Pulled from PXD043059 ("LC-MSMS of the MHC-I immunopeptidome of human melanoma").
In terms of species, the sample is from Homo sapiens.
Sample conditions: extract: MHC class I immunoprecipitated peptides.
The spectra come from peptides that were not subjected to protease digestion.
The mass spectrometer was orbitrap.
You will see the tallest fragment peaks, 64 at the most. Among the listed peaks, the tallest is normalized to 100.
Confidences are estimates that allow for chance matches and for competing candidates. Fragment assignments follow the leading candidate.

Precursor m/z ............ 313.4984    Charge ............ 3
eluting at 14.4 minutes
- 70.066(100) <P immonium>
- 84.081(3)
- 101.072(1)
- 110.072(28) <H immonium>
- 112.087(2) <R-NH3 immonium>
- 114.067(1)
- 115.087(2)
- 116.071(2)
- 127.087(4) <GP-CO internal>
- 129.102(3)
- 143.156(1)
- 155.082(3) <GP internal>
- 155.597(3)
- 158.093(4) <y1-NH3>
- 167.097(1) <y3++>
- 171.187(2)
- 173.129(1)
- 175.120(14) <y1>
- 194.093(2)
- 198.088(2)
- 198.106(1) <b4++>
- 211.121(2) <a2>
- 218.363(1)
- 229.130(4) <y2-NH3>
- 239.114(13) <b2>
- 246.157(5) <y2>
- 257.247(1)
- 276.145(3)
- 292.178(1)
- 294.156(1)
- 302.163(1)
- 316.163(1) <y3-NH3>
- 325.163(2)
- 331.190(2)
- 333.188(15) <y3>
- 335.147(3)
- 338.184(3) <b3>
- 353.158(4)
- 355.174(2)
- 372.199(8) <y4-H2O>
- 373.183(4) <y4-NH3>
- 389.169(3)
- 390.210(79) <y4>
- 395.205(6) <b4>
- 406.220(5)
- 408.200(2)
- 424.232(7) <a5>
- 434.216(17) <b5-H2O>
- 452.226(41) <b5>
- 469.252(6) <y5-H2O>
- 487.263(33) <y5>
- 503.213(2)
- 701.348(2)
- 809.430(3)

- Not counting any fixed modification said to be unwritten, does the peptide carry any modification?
  Negative.

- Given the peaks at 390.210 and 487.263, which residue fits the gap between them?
  For a gap of 97.053, the match is proline (P), with residue mass 97.053.

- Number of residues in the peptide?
  Residue count: 10.

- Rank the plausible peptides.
  HTVGGPGSAR
Confidence: 0.99
Alternative assignments: nothing close